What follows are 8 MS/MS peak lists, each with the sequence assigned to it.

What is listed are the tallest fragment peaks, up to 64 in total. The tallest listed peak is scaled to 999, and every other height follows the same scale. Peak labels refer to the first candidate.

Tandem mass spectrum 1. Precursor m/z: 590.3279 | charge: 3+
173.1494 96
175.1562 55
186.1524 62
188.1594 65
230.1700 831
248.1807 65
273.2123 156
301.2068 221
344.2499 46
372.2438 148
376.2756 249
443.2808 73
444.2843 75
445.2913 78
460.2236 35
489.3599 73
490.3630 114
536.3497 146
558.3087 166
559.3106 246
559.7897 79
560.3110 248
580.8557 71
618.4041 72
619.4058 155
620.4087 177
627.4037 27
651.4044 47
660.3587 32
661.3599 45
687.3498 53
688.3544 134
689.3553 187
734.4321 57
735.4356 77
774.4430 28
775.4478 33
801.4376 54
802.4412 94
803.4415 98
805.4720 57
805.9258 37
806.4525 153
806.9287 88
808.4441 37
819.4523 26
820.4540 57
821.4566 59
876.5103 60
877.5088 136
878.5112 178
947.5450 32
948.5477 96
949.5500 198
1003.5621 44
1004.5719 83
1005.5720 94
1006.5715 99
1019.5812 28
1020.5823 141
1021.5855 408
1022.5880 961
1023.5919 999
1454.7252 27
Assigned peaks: 230.1700 -> intact tag, 376.2756 -> y1, 460.2236 -> b2, 559.7897 -> b6^2+, 651.4044 -> y3, 688.3544 -> b8-H2O^2+
Potential peptides:
- [TMT6plex]-DDK[TMT6plex]GEDFQK[TMT6plex] 90%
Matched intensity: 16%
Bonds covered: 3 of 8

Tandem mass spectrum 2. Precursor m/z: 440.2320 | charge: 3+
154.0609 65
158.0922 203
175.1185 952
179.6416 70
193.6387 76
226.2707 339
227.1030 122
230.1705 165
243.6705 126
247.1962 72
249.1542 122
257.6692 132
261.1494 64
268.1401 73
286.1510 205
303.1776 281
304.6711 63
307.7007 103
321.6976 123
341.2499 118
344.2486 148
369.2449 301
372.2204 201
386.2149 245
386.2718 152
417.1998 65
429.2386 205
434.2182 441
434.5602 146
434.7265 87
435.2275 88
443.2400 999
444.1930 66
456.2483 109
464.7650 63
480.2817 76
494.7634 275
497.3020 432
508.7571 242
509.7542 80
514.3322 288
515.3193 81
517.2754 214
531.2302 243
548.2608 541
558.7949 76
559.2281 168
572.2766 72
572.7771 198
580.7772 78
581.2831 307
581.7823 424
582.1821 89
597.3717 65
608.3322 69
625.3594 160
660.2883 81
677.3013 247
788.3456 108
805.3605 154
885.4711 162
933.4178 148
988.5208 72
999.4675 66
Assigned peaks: 158.0922 -> y1-NH3, 175.1185 -> y1, 193.6387 -> b1^2+, 230.1705 -> intact tag, 249.1542 -> b2-NH3^2+, 257.6692 -> b2^2+, 286.1510 -> y2-NH3, 303.1776 -> y2, 321.6976 -> b3^2+, 386.2149 -> b4^2+, 386.2718 -> b1, 434.2182 -> y3, 434.5602 -> prec-NH3^3+, 434.7265 -> b5-NH3^2+, 435.2275 -> b5-NH3^2+ isotope, 443.2400 -> b5^2+, 497.3020 -> b2-NH3, 508.7571 -> b6^2+, 514.3322 -> b2, 531.2302 -> y4-NH3, 548.2608 -> y4, 625.3594 -> b3-NH3, 677.3013 -> y5, 805.3605 -> y6, 885.4711 -> b5, 933.4178 -> y7
Potential peptides:
- [TMT6plex]-RQQENMQR 99%
Matched intensity: 59%
Bonds covered: 7 of 7

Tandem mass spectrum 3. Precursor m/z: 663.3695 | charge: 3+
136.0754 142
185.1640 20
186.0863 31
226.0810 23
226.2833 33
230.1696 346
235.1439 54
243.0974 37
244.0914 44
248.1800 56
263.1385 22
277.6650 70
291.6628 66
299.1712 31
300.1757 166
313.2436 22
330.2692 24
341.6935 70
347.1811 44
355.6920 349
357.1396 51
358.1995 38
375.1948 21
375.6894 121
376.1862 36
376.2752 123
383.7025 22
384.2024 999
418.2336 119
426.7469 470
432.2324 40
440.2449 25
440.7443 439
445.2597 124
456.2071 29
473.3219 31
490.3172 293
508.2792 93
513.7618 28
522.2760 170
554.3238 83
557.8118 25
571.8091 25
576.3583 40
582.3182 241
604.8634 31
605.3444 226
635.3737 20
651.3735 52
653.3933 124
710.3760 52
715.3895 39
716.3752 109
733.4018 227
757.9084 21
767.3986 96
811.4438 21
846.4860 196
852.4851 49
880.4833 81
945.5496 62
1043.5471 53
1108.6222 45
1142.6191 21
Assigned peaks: 136.0754 -> immonium Y, 186.0863 -> int QG, 230.1696 -> intact tag, 235.1439 -> int YV-CO, 244.0914 -> int QD, 263.1385 -> int YV, 291.6628 -> b3^2+, 299.1712 -> int QGI, 347.1811 -> b4-NH3^2+, 355.6920 -> b4^2+, 358.1995 -> y4-H2O^2+, 375.1948 -> b5-H2O^2+, 375.6894 -> b5-NH3^2+, 376.2752 -> y1, 384.2024 -> b5^2+, 432.2324 -> b6-NH3^2+, 440.7443 -> b6^2+, 445.2597 -> b2, 490.3172 -> y2, 513.7618 -> b7-NH3^2+, 522.2760 -> b7^2+, 554.3238 -> a3, 571.8091 -> b8^2+, 582.3182 -> b3, 605.3444 -> y3, 710.3760 -> b4, 715.3895 -> y4-H2O, 716.3752 -> y4-NH3, 733.4018 -> y4, 767.3986 -> b5, 846.4860 -> y5, 852.4851 -> a6, 880.4833 -> b6, 945.5496 -> y6, 1043.5471 -> b7, 1108.6222 -> y7, 1142.6191 -> b8
Potential peptides:
- [TMT6plex]-TNHQGIYVLQDNK[TMT6plex] 99%
Matched intensity: 75%
Bonds covered: 11 of 12

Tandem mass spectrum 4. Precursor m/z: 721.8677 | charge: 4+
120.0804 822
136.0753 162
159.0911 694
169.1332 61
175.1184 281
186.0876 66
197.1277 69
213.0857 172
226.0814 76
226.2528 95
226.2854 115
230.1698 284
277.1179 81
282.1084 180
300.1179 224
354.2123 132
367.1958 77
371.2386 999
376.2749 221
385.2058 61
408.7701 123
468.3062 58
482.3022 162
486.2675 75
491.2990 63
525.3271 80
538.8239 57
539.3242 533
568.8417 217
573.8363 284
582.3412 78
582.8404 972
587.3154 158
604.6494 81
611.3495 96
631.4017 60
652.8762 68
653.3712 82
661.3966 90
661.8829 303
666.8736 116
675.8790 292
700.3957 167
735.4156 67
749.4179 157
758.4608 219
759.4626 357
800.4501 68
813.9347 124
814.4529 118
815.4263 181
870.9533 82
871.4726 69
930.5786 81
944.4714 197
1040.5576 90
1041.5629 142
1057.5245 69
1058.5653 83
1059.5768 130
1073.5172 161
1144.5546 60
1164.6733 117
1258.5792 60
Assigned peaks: 120.0804 -> immonium F, 159.0911 -> immonium W, 169.1332 -> int PV-CO, 175.1184 -> y1, 186.0876 -> int NA, 197.1277 -> int PV, 213.0857 -> int DP, 230.1698 -> intact tag, 277.1179 -> int FE, 354.2123 -> y3-NH3, 371.2386 -> y3, 408.7701 -> b4^2+, 482.3022 -> b5^2+, 486.2675 -> y4, 539.3242 -> b6^2+, 573.8363 -> b7-H2O^2+, 582.8404 -> b7^2+, 587.3154 -> y5, 666.8736 -> b8-H2O^2+, 675.8790 -> b8^2+, 700.3957 -> y6, 749.4179 -> b9^2+, 813.9347 -> b10^2+, 815.4263 -> y7, 870.9533 -> b11^2+, 944.4714 -> y8, 1073.5172 -> y9, 1144.5546 -> y10, 1164.6733 -> b7, 1258.5792 -> y11
Potential peptides:
- [TMT6plex]-K[TMT6plex]ASAFNSWFENAEEDLTDPVR 99%
Matched intensity: 66%
Bonds covered: 16 of 20

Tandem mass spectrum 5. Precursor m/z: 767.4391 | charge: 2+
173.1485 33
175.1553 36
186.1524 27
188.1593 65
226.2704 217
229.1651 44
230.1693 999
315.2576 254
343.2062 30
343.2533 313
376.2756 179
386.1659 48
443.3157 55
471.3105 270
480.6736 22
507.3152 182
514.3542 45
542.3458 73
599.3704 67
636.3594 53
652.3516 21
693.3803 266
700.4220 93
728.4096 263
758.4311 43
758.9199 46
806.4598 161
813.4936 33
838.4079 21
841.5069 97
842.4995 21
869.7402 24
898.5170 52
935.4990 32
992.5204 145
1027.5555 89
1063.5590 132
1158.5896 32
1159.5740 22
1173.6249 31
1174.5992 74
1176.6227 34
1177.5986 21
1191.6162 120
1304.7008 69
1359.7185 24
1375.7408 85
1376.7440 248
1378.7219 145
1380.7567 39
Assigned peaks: 230.1693 -> intact tag, 315.2576 -> a1, 343.2533 -> b1, 376.2756 -> y1, 386.1659 -> int QAGE, 443.3157 -> a2, 471.3105 -> b2, 507.3152 -> y2, 514.3542 -> a3, 542.3458 -> b3, 599.3704 -> b4, 636.3594 -> y3, 693.3803 -> y4, 728.4096 -> b5, 758.4311 -> prec-H2O^2+, 758.9199 -> prec-NH3^2+, 806.4598 -> y5, 813.4936 -> a6, 841.5069 -> b6, 898.5170 -> b7, 935.4990 -> y6, 992.5204 -> y7, 1027.5555 -> b8, 1063.5590 -> y8, 1158.5896 -> b9, 1173.6249 -> y9-H2O, 1174.5992 -> y9-NH3, 1191.6162 -> y9
Potential peptides:
- [TMT6plex]-IQAGEIGEMK[TMT6plex] 99%
Matched intensity: 76%
Bonds covered: 9 of 9

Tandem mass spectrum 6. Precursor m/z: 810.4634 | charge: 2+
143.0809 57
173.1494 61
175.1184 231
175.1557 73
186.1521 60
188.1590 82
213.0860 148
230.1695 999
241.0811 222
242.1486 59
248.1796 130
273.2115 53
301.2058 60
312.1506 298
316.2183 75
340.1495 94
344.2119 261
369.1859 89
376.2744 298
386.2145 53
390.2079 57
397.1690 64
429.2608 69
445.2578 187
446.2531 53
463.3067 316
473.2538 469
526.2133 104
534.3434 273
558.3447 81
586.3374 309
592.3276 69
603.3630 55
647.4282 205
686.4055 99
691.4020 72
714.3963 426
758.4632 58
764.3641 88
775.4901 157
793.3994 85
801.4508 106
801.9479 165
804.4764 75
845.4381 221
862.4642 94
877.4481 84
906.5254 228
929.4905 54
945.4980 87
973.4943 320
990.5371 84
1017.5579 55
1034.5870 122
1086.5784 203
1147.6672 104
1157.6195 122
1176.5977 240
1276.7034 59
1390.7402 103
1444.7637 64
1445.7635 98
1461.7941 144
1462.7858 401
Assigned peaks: 230.1695 -> intact tag, 242.1486 -> int LQ, 316.2183 -> a1, 344.2119 -> b1, 376.2744 -> y1, 445.2578 -> a2, 463.3067 -> y2, 473.2538 -> b2, 534.3434 -> y3, 558.3447 -> a3, 586.3374 -> b3, 647.4282 -> y4, 686.4055 -> a4, 714.3963 -> b4, 758.4632 -> y5-NH3, 775.4901 -> y5, 801.4508 -> prec-H2O^2+, 801.9479 -> prec-NH3^2+, 845.4381 -> b5, 906.5254 -> y6, 945.4980 -> a6, 973.4943 -> b6, 1017.5579 -> y7-NH3, 1034.5870 -> y7, 1086.5784 -> b7, 1147.6672 -> y8, 1157.6195 -> b8, 1276.7034 -> y9
Potential peptides:
- [TMT6plex]-NELQMQLASK[TMT6plex] 99%
Matched intensity: 61%
Bonds covered: 9 of 9

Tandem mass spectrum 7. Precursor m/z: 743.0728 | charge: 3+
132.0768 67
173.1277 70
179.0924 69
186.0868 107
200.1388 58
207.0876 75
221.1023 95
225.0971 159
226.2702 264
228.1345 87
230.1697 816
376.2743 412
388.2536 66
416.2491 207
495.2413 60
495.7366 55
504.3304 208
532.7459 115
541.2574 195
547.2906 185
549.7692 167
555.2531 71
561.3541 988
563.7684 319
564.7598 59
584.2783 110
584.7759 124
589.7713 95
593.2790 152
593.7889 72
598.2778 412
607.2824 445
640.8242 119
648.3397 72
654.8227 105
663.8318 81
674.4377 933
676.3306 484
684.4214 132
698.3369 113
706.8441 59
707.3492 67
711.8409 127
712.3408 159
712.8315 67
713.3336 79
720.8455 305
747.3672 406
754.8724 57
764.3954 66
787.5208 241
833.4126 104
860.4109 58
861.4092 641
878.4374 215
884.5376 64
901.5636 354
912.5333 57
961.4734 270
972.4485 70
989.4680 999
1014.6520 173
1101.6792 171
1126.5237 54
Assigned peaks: 186.0868 -> int AN, 200.1388 -> int LN-CO, 207.0876 -> int HS-H2O, 225.0971 -> int HS, 228.1345 -> int LN, 230.1697 -> intact tag, 376.2743 -> y1, 388.2536 -> a1, 416.2491 -> b1, 504.3304 -> y2, 547.2906 -> b2, 555.2531 -> b7-NH3^2+, 561.3541 -> y3, 563.7684 -> b7^2+, 598.2778 -> b8-H2O^2+, 607.2824 -> b8^2+, 648.3397 -> a3, 654.8227 -> b9-H2O^2+, 674.4377 -> y4, 676.3306 -> b3, 711.8409 -> b10-H2O^2+, 712.3408 -> b10-H2O^2+ isotope, 720.8455 -> b10^2+, 747.3672 -> b4, 787.5208 -> y5, 833.4126 -> a5, 861.4092 -> b5, 884.5376 -> y6-NH3, 901.5636 -> y6, 961.4734 -> a6, 972.4485 -> b6-NH3, 989.4680 -> b6, 1014.6520 -> y7, 1101.6792 -> y8, 1126.5237 -> b7
Potential peptides:
- [TMT6plex]-WMEANQHSLNILGQK[TMT6plex] 99%
Matched intensity: 78%
Bonds covered: 14 of 14

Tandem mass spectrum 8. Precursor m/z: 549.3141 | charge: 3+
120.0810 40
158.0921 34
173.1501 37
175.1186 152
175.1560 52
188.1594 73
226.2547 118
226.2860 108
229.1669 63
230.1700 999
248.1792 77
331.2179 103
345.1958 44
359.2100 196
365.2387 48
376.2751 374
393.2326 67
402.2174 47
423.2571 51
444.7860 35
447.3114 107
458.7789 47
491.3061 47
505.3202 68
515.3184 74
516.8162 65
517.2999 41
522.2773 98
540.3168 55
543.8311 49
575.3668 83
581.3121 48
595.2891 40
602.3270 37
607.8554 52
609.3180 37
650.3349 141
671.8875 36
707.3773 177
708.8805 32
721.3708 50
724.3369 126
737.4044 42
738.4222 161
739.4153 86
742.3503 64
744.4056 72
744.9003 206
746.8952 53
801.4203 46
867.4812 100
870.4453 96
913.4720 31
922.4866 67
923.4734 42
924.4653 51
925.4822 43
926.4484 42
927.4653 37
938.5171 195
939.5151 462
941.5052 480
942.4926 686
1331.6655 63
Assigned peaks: 158.0921 -> y1-NH3, 175.1186 -> y1, 230.1700 -> intact tag, 331.2179 -> a1, 359.2100 -> b1, 423.2571 -> b3^2+, 458.7789 -> b4^2+, 515.3184 -> b5^2+, 543.8311 -> b6^2+, 607.8554 -> b7^2+, 671.8875 -> b8^2+, 801.4203 -> y7
Potential peptides:
- [TMT6plex]-EK[TMT6plex]EALGQQER 90%
Matched intensity: 25%
Bonds covered: 8 of 9

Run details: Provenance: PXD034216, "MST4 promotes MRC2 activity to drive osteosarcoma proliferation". The sample analysed here came from Homo sapiens. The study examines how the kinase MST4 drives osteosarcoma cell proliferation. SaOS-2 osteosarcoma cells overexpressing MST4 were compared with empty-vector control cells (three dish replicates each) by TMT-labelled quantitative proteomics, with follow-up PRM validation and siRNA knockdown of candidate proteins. Experimental condition: strain: SaOS-2; material: osteosarcoma cells; tmt mix: MST4 overexpression and empty vector control, three replicates each. Digestion of the proteins employed trypsin. Fragmentation by HCD; spectra measured on Orbitrap Fusion.